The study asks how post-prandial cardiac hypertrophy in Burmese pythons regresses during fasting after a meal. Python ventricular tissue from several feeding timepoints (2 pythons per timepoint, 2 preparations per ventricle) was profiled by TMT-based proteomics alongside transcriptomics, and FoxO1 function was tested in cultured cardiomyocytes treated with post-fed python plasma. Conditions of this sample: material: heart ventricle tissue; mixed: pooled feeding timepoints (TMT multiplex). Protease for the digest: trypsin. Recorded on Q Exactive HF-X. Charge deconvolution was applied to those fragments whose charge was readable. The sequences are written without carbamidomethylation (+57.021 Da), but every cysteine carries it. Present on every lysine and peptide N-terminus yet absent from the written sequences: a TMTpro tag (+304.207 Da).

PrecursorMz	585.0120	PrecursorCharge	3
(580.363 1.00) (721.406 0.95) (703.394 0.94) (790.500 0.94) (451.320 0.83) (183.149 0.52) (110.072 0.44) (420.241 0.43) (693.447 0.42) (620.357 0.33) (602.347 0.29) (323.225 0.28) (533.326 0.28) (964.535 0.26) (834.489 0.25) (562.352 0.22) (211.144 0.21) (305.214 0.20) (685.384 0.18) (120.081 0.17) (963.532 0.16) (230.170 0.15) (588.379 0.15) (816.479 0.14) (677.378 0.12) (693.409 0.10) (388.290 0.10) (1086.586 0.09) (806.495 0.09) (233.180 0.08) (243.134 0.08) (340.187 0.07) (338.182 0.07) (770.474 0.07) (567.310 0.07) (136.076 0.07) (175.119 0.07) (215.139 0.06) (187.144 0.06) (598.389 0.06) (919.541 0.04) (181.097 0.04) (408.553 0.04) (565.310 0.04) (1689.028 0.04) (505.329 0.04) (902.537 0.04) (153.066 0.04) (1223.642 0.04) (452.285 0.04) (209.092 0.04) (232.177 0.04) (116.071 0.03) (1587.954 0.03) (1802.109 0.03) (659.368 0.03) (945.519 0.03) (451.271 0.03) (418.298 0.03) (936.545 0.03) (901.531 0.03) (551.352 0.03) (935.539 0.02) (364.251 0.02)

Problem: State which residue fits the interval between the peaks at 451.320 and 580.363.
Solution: Spacing 129.043 -> glutamate (E), residue mass 129.043.

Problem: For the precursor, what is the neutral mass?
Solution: By the relation M = (m/z − 1.00728) × 3, M is 1752.014 Da.

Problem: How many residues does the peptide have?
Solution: Number of residues: 10.

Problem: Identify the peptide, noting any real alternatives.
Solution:
1. DLSTIEPLEK [0.99]

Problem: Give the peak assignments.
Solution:
mz,ion
580.363,y_2
721.406,b_4
703.394,b_4-H2O
790.500,y_4
451.320,y_1
183.149,internal-PL-CO
420.241,b_1
693.447,y_3
620.357,b_3
602.347,b_3-H2O
533.326,b_2
834.489,b_5
562.352,y_2-H2O
211.144,internal-PL
305.214,cleaved tag
963.532,b_6
816.479,b_5-H2O
693.409,a_4
806.495,a_5
243.134,internal-IE
340.187,internal-IEP
215.139,internal-TI
187.144,internal-TI-CO
919.541,y_5
505.329,a_2
945.519,b_6-H2O
451.271,y_5-H2O(2+)
936.545,a_6 M+1
901.531,y_5-H2O
935.539,a_6

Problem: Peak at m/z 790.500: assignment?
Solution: At m/z 790.500: y_4, corresponding to the last 4 residues (PLEK), charge 1+.

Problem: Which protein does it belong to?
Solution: Acidic leucine-rich nuclear phosphoprotein 32 family member (LOC103065182, A0A9F3QSY9), residues 98 to 107.

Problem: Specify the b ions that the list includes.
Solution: b1, b2, b3, b4, b5 and b6.